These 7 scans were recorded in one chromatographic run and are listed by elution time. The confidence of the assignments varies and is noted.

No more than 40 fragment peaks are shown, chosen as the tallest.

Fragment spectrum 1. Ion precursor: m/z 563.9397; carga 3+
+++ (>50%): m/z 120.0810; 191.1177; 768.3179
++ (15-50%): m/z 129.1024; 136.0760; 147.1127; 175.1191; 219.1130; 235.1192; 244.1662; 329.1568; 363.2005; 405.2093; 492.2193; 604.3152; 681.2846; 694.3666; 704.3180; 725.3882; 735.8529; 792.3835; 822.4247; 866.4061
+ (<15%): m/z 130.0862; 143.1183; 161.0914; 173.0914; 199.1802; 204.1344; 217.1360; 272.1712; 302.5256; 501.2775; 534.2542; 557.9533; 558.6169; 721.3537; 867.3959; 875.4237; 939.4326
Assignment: FAPHIQQVSM(+15.99)ESNGK picked at isotope +1
ID confidence: high
Explained intensity: 59%
Bond coverage: 9 of 14
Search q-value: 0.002
Residues the ladder does not order: F1-A2, P3-Q6, S12-N13
Ions assigned:
  120.0810 immonium F
  129.1024 y1-H2O
  130.0862 y1-NH3
  147.1127 y1
  191.1177 a2
  204.1344 y2
  219.1130 b2
  235.1192 int. PH
  405.2093 y4
  534.2542 y5
  681.2846 y6
  694.3666 b6
  704.3180 y7-CH4SO
  735.8529 y13++
  768.3179 y7
  822.4247 b7

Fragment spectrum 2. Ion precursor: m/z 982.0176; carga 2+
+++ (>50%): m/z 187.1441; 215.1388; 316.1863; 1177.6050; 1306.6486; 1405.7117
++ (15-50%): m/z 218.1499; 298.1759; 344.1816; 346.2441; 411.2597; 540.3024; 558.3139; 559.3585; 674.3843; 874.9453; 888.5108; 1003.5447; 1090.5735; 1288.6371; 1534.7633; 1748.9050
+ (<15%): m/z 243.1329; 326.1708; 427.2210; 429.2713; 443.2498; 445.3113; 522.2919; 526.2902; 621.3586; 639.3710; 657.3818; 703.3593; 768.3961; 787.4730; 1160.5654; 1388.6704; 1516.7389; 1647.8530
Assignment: unassigned

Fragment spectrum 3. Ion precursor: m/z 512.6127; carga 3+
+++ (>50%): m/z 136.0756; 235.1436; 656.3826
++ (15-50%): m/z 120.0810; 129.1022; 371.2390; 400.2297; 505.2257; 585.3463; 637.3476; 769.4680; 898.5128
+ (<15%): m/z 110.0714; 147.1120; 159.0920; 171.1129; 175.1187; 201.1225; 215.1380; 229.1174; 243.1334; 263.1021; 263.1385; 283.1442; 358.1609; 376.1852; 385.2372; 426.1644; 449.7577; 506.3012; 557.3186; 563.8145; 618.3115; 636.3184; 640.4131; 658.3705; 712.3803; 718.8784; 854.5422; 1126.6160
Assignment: KQFTMLQTWPVR picked at isotope +1
ID confidence: fairly high
Explained intensity: 15%
Bond coverage: 5 of 11
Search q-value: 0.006
Residues the ladder does not order: K1-M5, L6-Q7, P10-V11
Ions assigned:
  120.0810 b2-H2O++
  159.0920 immonium W
  175.1187 y1
  371.2390 y3
  557.3186 y4
  618.3115 b5-H2O
  636.3184 b5
  658.3705 y5

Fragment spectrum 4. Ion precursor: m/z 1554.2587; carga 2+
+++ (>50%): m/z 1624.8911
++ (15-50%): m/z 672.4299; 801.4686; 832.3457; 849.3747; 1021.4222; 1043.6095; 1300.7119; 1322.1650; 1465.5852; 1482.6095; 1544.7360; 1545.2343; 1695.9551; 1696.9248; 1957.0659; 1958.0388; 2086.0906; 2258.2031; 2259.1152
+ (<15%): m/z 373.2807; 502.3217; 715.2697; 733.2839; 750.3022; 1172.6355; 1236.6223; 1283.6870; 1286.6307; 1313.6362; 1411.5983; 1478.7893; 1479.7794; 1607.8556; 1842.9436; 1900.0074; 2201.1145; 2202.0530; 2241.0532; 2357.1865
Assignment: YGQDATNVGDEGGFAPNIQENKEGLELLK picked at isotope +1
ID confidence: high
Explained intensity: 74%
Bond coverage: 17 of 28
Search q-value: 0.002
Residues the ladder does not order: Y1-D4, T6-N7, G13-F14, P16-I18, N21-K22, G24-L25, L27-K29
Ions assigned:
  373.2807 y3
  502.3217 y4
  672.4299 y6
  733.2839 b7-NH3
  750.3022 b7
  801.4686 y7
  832.3457 b8-NH3
  849.3747 b8
  1021.4222 b10
  1043.6095 y9
  1172.6355 y10
  1283.6870 y11-NH3
  1286.6307 y24++
  1300.7119 y11
  1313.6362 y25-NH3++
  1322.1650 y25++
  1411.5983 b14
  1465.5852 b15-NH3
  1482.6095 b15
  1544.7360 parent-H2O++
  1545.2343 parent-NH3++
  1607.8556 y14-NH3
  1624.8911 y14
  1695.9551 y15
  1900.0074 y17
  1957.0659 y18
  2086.0906 y19
  2201.1145 y20
  2357.1865 y22

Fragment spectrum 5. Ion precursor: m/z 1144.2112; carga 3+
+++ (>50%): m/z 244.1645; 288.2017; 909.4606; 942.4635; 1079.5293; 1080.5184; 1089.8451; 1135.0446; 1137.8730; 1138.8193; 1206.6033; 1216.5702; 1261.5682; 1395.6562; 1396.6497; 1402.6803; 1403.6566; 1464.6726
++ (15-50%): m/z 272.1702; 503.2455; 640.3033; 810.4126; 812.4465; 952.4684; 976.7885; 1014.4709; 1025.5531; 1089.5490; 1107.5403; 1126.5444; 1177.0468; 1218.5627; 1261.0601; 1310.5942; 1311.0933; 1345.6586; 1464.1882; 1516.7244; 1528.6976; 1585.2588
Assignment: YPIEHGIVSNWDDMEKIWHHTFYNELR picked at isotope +1
ID confidence: fairly high
Explained intensity: 50%
Bond coverage: 12 of 26
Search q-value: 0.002
Residues the ladder does not order: Y1-P2, G6-I7, S9-D13, M14-I17, T21-E25, L26-R27
Ions assigned:
  288.2017 y2
  503.2455 b4
  640.3033 b5
  810.4126 b7
  942.4635 y7
  952.4684 y14++
  1014.4709 b17++
  1079.5293 y8
  1107.5403 b18++
  1137.8730 parent-H2O+++
  1216.5702 y9
  1261.0601 y19++
  1261.5682 y19++ iso1
  1310.5942 y20++
  1311.0933 y20++ iso1
  1395.6562 y22++
  1402.6803 y10
  1464.1882 y23++
  1528.6976 y24++
  1585.2588 y25++

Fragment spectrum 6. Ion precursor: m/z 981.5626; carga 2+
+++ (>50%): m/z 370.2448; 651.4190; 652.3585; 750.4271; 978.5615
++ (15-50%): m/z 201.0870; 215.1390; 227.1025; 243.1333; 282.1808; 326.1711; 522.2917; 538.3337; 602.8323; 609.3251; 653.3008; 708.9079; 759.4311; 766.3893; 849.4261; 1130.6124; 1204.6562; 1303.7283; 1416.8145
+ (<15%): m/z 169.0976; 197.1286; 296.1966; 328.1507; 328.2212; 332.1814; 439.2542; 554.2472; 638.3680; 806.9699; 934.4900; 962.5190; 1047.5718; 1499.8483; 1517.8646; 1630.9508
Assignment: unidentified

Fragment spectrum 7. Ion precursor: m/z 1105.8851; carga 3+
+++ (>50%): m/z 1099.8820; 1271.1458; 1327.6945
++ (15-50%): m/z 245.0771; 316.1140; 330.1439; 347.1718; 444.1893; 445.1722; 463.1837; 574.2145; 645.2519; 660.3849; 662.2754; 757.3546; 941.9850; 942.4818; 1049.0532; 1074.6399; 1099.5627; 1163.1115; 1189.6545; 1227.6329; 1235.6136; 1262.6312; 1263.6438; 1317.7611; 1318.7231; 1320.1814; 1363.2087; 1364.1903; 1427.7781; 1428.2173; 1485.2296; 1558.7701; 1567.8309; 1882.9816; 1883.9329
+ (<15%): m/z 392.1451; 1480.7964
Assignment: none found

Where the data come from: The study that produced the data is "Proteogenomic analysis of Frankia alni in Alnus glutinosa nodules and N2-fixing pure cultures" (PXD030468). Experimental condition: organism: Frankia alni; strain: ACN14a. Proteins were digested with trypsin. Instrument for these spectra: Q Exactive HF.